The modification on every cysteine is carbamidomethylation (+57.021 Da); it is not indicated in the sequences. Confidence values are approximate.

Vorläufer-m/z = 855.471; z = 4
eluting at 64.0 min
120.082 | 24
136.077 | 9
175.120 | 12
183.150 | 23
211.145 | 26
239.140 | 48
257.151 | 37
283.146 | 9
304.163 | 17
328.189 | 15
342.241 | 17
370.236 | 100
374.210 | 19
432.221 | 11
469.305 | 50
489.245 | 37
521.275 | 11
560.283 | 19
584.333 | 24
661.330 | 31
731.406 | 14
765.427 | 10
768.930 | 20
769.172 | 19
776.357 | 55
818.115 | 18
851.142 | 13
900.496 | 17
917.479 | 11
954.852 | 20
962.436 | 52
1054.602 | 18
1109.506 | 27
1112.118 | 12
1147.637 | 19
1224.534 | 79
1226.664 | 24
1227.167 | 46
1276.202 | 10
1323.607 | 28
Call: FSLPLYFVSAADGTNVVKLFNDAIRLAVSYK (0.60)
Measured neutral mass: 3417.855 Da
Peaks accounted for:
120.082 | 24 = immonium F
136.077 | 9 = immonium Y
175.120 | 12 = unassigned
183.150 | 23 = unassigned
211.145 | 26 = unassigned
239.140 | 48 = unassigned
257.151 | 37 = unassigned
283.146 | 9 = unassigned
304.163 | 17 = unassigned
328.189 | 15 = unassigned
342.241 | 17 = unassigned
370.236 | 100 = unassigned
374.210 | 19 = unassigned
432.221 | 11 = unassigned
469.305 | 50 = unassigned
489.245 | 37 = unassigned
521.275 | 11 = unassigned
560.283 | 19 = unassigned
584.333 | 24 = unassigned
661.330 | 31 = unassigned
731.406 | 14 = unassigned
765.427 | 10 = y21+++
768.930 | 20 = unassigned
769.172 | 19 = unassigned
776.357 | 55 = unassigned
818.115 | 18 = y23+++
851.142 | 13 = y24+++
900.496 | 17 = unassigned
917.479 | 11 = unassigned
954.852 | 20 = unassigned
962.436 | 52 = unassigned
1054.602 | 18 = y19++
1109.506 | 27 = unassigned
1112.118 | 12 = y20++
1147.637 | 19 = y21++
1224.534 | 79 = unassigned
1226.664 | 24 = y23++
1227.167 | 46 = y23++ M+1
1276.202 | 10 = y24++
1323.607 | 28 = unassigned

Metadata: Source organism: Homo sapiens. The proteins underwent trypsin digestion. Acquired with HCD fragmentation.